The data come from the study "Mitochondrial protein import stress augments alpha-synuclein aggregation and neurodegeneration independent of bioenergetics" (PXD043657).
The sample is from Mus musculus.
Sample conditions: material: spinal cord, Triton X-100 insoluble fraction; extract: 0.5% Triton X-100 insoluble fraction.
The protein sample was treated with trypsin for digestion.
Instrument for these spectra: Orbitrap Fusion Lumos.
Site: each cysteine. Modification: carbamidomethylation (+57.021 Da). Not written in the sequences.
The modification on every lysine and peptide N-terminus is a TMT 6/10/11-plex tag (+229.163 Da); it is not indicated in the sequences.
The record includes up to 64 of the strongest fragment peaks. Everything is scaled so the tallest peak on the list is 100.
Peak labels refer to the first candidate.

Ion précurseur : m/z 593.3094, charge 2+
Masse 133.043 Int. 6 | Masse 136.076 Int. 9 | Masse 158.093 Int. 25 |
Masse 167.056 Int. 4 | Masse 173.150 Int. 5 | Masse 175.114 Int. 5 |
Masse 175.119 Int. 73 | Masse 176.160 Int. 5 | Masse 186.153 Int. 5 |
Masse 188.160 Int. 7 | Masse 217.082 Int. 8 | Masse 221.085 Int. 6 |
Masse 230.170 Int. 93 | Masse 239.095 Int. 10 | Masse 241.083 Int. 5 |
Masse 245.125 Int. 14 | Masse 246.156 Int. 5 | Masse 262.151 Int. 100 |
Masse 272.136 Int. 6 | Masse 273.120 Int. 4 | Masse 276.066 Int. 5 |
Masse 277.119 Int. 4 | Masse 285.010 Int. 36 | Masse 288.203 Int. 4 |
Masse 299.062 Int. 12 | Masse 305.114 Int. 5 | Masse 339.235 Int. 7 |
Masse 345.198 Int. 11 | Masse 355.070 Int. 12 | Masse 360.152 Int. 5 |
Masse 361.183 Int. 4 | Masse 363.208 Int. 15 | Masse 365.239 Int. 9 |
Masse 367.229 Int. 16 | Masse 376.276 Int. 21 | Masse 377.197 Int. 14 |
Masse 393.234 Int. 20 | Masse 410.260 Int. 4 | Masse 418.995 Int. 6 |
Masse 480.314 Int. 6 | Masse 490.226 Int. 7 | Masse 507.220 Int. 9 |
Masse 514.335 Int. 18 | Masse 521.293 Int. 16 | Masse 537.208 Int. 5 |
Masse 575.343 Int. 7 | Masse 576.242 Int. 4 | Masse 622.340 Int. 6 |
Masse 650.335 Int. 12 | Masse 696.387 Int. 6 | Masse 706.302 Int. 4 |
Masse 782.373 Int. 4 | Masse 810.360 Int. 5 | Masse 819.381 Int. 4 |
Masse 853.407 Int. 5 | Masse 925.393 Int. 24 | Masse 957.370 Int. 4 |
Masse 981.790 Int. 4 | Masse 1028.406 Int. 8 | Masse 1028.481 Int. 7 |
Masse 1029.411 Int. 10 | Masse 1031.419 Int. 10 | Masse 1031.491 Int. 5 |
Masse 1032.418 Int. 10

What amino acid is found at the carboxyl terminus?
Arginine, i.e. R.

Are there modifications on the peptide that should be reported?
No, there is none to report.

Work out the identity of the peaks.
[(175.119, "y1 +R"), (361.183, "y3 +AD"), (490.226, "y4 +E"), (706.302, "y6 +TD"), (819.381, "y7 +I"), (367.229, "b1 +H"), (480.314, "b2 +I"), (696.387, "b4 +TD"), (158.093, "y1-NH3"), (272.136, "y2-H2O"), (273.120, "y2-NH3"), (339.235, "a1"), (230.170, "whole tag")]

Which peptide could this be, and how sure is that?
{"HITDEADR": "near certain"}

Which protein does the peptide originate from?
Tropomyosin alpha-4 chain (Tpm4, Q6IRU2), residues 117 to 124.

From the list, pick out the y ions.
y1, y3, y4, y6 and y7.

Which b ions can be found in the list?
b1, b2 and b4.